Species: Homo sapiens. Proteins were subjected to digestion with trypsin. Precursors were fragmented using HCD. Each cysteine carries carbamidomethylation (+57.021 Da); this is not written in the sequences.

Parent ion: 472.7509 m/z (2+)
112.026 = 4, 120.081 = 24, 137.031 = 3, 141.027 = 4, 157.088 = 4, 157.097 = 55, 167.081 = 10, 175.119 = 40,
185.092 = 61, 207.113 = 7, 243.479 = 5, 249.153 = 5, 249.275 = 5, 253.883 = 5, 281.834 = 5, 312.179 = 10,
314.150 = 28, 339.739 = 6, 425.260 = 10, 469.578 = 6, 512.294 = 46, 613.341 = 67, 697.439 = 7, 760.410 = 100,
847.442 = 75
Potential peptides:
* PSFTSIHR | firm
Mods: none | Elemental formula: C42H65N13O12 | Monoisotopic mass: 943.4876 Da | Precursor mass error: -0.3 ppm | Protein match: Muscle, skeletal receptor tyrosine-protein kinase (MUSK, O15146) | Residues: 847-854 | Protein's organism: Homo sapiens | Neutral mass: 943.487 Da | Residues the ladder does not order: none
Peak labels:
112.026 = 4 (unassigned), 120.081 = 24 (imm. F), 137.031 = 3 (unassigned), 141.027 = 4 (unassigned), 157.088 = 4 (unassigned), 157.097 = 55 (a2), 167.081 = 10 (b2-H2O), 175.119 = 40 (y1),
185.092 = 61 (b2), 207.113 = 7 (unassigned), 243.479 = 5 (unassigned), 249.153 = 5 (unassigned), 249.275 = 5 (unassigned), 253.883 = 5 (unassigned), 281.834 = 5 (unassigned), 312.179 = 10 (y2),
314.150 = 28 (b3-H2O), 339.739 = 6 (unassigned), 425.260 = 10 (y3), 469.578 = 6 (unassigned), 512.294 = 46 (y4), 613.341 = 67 (y5), 697.439 = 7 (unassigned), 760.410 = 100 (y6),
847.442 = 75 (y7)